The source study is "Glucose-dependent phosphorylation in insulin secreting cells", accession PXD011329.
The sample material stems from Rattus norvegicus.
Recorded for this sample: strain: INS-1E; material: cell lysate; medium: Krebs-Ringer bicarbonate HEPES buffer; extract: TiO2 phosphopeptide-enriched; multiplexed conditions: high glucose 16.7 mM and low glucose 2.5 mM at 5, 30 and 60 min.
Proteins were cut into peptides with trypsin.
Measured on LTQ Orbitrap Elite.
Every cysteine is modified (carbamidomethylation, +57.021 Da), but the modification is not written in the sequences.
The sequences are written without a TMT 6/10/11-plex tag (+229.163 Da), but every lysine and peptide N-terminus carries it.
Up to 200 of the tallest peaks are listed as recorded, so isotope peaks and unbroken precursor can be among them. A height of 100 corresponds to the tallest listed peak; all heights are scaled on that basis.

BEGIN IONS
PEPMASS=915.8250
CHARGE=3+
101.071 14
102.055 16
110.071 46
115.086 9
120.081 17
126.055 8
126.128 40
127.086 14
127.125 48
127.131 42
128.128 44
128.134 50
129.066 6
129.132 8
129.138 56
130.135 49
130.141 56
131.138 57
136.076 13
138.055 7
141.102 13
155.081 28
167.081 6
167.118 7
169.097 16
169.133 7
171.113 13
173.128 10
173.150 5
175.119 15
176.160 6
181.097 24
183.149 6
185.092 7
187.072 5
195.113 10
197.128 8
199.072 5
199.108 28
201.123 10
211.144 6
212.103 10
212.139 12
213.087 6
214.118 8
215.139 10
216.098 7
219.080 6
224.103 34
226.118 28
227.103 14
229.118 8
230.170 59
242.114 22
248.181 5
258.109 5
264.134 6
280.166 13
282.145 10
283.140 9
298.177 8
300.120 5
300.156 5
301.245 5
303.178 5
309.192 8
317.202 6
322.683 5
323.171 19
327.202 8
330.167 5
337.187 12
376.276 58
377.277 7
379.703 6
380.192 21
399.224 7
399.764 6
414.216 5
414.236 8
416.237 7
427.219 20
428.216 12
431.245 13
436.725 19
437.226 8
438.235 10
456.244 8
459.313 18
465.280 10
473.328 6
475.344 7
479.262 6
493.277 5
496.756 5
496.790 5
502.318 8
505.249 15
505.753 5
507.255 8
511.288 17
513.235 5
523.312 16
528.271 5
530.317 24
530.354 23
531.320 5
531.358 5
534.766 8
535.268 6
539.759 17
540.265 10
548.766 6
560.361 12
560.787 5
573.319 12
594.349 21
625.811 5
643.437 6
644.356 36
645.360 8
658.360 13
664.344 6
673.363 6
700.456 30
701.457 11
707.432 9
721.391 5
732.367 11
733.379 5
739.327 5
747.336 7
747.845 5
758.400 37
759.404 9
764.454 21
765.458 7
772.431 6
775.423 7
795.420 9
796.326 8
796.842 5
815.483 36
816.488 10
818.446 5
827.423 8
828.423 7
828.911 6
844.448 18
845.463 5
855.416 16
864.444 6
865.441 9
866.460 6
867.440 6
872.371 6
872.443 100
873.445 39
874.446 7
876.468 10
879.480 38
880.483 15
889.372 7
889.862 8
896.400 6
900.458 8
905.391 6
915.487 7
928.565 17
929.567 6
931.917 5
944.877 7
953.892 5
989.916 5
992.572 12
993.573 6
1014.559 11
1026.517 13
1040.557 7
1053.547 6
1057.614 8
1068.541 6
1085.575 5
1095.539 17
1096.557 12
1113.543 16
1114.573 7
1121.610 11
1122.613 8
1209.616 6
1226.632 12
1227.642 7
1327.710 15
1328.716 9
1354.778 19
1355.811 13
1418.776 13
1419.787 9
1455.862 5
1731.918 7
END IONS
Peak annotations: y_1 +K at 376.28, y_2 +M[+15.9949] at 523.31, y_3 +A at 594.35, y_4 +L at 707.43, y_5 +G at 764.45, y_6 +N[+0.9840] at 879.48, y_7 +L at 992.57, y_7^2+ at 496.79, y_8 +E at 1121.61, y_11 +PTV at 1418.78, b_1 +S at 317.20, b_2 +N at 431.25, b_3 +V at 530.32, b_4 +N at 644.36, b_5 +N at 758.40, b_6 +N at 872.44, b_8 +PG at 1026.52, b_9 +S at 1113.54, b_10 +I at 1226.63, y_2-CH4SO at 459.31, y_3-CH4SO at 530.35, y_4-CH4SO at 643.44, y_5-CH4SO at 700.46, y_6-CH4SO at 815.48, y_7-CH4SO at 928.57, y_8-CH4SO at 1057.61, y_11-CH4SO at 1354.78, b_2-NH3 at 414.22, b_6-NH3 at 855.42, b_9-H2O at 1095.54, b_10-NH3 at 1209.62, a_3 at 502.32, a_6 at 844.45, int(PGS-H2O) at 224.10, int(PGS) at 242.11, int(PTV-H2O) at 280.17, int(TPT-H2O) at 282.15, int(PTV) at 298.18, int(TPT) at 300.16, int(TVE) at 330.17, int(SITP) at 399.22, int(PTVE) at 427.22, int(PGSIT) at 456.24, imm. E at 102.06, whole tag at 230.17, reporter ion at 126.13, reporter ion at 127.13, reporter ion at 127.13, reporter ion at 128.13, reporter ion at 128.13, reporter ion at 129.13, reporter ion at 129.14, reporter ion at 130.14, reporter ion at 130.14, reporter ion at 131.14, y_1 isotope at 377.28, b_3 isotope at 531.32, y_3-CH4SO isotope at 531.36, b_4 isotope at 645.36, y_5-CH4SO isotope at 701.46, b_5 isotope at 759.40, y_5 isotope at 765.46, y_6-CH4SO isotope at 816.49, b_6 isotope at 873.45, b_6 2nd isotope at 874.45, y_6 isotope at 880.48, y_7-CH4SO isotope at 929.57, y_7 isotope at 993.57, y_8 isotope at 1122.61, b_10 isotope at 1227.64, y_11 isotope at 1419.79
Peptide call: SNVNNNPGSITPTVELN[+0.9840]GLAM[+15.9949]K
Reliability: 99%
Modifications: deamidation on N17 and oxidation on M21; Chemical formula: C111[13C]8H199N29[15N]2O40S; Bonds covered: 18 of 21; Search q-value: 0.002; Neutral mass: 2744.453 Da; Residues the ladder does not order: P7-G8, P12-V14